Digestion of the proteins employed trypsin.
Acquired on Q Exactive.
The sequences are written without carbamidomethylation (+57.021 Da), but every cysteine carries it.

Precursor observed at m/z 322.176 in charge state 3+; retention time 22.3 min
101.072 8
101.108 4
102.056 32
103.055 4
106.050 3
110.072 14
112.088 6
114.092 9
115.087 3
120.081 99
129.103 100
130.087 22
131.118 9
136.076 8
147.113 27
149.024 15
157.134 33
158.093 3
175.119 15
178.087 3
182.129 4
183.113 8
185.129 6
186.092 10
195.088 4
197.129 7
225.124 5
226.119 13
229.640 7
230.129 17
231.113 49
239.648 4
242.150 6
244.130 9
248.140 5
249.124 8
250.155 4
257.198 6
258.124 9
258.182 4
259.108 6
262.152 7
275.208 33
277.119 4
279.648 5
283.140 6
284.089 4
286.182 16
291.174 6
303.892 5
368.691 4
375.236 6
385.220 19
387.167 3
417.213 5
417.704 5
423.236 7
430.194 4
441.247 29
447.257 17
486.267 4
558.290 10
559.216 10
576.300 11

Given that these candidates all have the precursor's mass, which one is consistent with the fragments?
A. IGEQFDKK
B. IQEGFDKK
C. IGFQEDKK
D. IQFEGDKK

Option D, IQFEGDKK.

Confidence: high
Fragment ions:
imm Q 101.072
imm K 101.108
imm E 102.056
imm F 120.081
y1-H2O 129.103
y1-NH3 130.087
y1 147.113
b2-NH3 225.124
b2 242.150
y2-H2O 257.198
y2-NH3 258.182
y2 275.208
y5-H2O++ 279.648
y7-H2O++ 417.213
y7-NH3++ 417.704
internal-EGDK 430.194
y4 447.257
y5-H2O 558.290
y5 576.300